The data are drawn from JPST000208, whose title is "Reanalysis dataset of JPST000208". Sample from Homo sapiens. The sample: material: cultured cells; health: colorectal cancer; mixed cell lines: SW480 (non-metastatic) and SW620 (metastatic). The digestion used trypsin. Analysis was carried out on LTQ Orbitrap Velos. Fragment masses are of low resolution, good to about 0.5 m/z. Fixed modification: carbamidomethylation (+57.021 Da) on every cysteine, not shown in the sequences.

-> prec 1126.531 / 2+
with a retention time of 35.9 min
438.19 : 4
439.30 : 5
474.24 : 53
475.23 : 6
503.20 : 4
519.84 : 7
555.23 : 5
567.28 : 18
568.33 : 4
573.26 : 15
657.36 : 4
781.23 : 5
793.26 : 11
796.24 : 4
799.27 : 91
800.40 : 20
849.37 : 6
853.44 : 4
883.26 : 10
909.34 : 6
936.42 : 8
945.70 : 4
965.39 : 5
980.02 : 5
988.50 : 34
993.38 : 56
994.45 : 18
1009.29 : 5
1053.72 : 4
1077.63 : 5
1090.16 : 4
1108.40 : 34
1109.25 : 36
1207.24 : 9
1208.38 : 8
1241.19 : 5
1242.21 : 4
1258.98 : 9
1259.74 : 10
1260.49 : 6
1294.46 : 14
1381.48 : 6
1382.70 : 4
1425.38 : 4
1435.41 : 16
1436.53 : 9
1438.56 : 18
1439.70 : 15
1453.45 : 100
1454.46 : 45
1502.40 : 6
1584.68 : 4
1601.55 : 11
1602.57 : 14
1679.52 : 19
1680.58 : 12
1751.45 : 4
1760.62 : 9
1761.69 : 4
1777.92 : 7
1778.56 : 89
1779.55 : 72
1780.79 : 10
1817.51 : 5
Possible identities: {"YLSASEYGSSVDGHPEVPETK": "secure, 99%"}
PTMs: none; Calculated monoisotopic mass: 2251.0281 Da; Bonds covered: 13 of 20; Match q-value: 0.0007; Measured neutral mass: 2251.047 Da
Identified fragments: 474.24 y4, 475.23 y4 iso1, 555.23 y5-H2O, 573.26 y5, 781.23 y7-H2O, 796.24 b7-H2O, 799.27 y7, 800.40 y7 iso1, 853.44 b8-H2O, 909.34 y17++, 936.42 y8, 988.50 y19++, 993.38 y9, 994.45 y9 iso1, 1108.40 y10, 1207.24 y11, 1208.38 y11 iso1, 1294.46 y12, 1381.48 y13, 1435.41 b14-H2O, 1436.53 b14-H2O iso1, 1438.56 y14, 1439.70 y14 iso1, 1453.45 b14, 1454.46 b14 iso1, 1584.68 y15-NH3, 1601.55 y15, 1679.52 b16, 1680.58 b16 iso1, 1760.62 b17-H2O, 1761.69 b17-H2O iso1, 1778.56 b17, 1779.55 b17 iso1, 1817.51 y17